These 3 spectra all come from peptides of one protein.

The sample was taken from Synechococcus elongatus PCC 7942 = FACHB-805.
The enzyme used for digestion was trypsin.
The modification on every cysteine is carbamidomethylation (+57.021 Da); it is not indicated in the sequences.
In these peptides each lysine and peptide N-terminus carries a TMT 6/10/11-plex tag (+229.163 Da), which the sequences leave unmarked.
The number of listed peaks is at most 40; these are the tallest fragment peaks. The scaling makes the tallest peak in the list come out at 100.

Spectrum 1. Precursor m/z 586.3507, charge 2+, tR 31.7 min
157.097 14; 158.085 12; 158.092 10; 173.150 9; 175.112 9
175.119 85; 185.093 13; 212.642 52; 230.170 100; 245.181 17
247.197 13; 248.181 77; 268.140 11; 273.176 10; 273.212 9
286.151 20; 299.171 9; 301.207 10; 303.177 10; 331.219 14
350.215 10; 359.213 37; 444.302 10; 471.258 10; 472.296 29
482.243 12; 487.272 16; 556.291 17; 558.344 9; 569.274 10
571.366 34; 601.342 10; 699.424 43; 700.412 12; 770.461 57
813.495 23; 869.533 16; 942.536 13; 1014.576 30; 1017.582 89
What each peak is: 175.119 y1 +R, 303.177 y2 +Q, 601.342 y5 +QAV, 700.412 y6 +V, 813.495 y7 +I, 359.213 b1 +E, 472.296 b2 +I, 571.366 b3 +V, 699.424 b4 +Q, 770.461 b5 +A, 869.533 b6 +V, 158.092 y1-NH3, 286.151 y2-NH3, 331.219 a1, 444.302 a2, 299.171 int. VQA, 230.170 cleaved tag
Candidate: EIVQAVQR, 99%

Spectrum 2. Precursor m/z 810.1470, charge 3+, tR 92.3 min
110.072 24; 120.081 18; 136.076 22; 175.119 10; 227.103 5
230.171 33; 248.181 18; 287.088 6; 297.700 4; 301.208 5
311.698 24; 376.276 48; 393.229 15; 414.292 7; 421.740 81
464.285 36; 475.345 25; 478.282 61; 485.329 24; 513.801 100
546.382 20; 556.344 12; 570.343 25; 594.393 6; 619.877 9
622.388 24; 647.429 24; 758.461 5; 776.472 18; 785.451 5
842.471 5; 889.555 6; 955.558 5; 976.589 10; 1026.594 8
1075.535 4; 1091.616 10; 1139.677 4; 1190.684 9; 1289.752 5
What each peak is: 376.276 y1 +K, 475.345 y2 +V, 546.382 y3 +A, 647.429 y4 +T, 776.472 y5 +E, 889.555 y6 +L, 976.589 y7 +S, 1091.616 y8 +D, 1190.684 y9 +V, 1289.752 y10 +V, 301.208 b1 +A, 414.292 b2 +I, 485.329 b3 +A, 622.388 b4 +H, 311.698 b4²⁺, 785.451 b5 +Y, 393.229 b5²⁺, 842.471 b6 +G, 421.740 b6²⁺, 955.558 b7 +L, 478.282 b7²⁺, 1026.594 b8 +A, 513.801 b8²⁺, 1139.677 b9 +I, 570.343 b9²⁺, 619.877 b10²⁺ +V, 758.461 y5-H2O, 594.393 a4, 110.072 immonium H, 136.076 immonium Y, 230.171 cleaved tag
Candidate: AIAHYGLAIVVDSLETAVK, 99%

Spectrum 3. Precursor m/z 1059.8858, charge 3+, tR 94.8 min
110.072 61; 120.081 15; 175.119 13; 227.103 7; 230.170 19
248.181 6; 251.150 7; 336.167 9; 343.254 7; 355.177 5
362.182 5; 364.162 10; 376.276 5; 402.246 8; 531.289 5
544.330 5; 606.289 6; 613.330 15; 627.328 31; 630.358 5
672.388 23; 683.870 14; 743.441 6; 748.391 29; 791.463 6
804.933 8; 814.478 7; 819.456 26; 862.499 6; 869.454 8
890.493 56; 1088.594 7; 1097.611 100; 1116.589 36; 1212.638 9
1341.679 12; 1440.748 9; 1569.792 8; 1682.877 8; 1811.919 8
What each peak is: 175.119 y1 +R, 402.246 y3 +QV, 531.289 y4 +E, 630.358 y5 +V, 743.441 y6 +L, 814.478 y7 +A, 1097.611 y9 +PW, 1212.638 y10 +D, 1341.679 y11 +E, 1440.748 y12 +V, 1569.792 y13 +E, 1682.877 y14 +L, 1811.919 y15 +E, 343.254 b1 +L, 544.330 b3 +SN, 672.388 b4 +Q, 819.456 b5 +F, 890.493 b6 +A, 1116.589 b8 +PE, 627.328 b9²⁺ +H, 683.870 b10²⁺ +L, 748.391 b11²⁺ +E, 804.933 b12²⁺ +L, 869.454 b13²⁺ +E, 613.330 y5-NH3, 791.463 a5, 862.499 a6, 1088.594 a8, 227.103 int. PE, 251.150 int. HL, 355.177 int. PWA, 364.162 int. PEH, 606.289 int. PEHLE, 110.072 immonium H, 120.081 immonium F, 230.170 cleaved tag
Candidate: LSNQFAPEHLELEVEDPWALVEQVR, 99%

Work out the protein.
Histidinol dehydrogenase (hisD, Q5MZ26, Synechococcus sp.).

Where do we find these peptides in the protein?
EIVQAVQR (36-43), AIAHYGLAIVVDSLETAVK (302-320), LSNQFAPEHLELEVEDPWALVEQVR (321-345).

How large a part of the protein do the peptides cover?
12% of the sequence (52 out of 434 residues).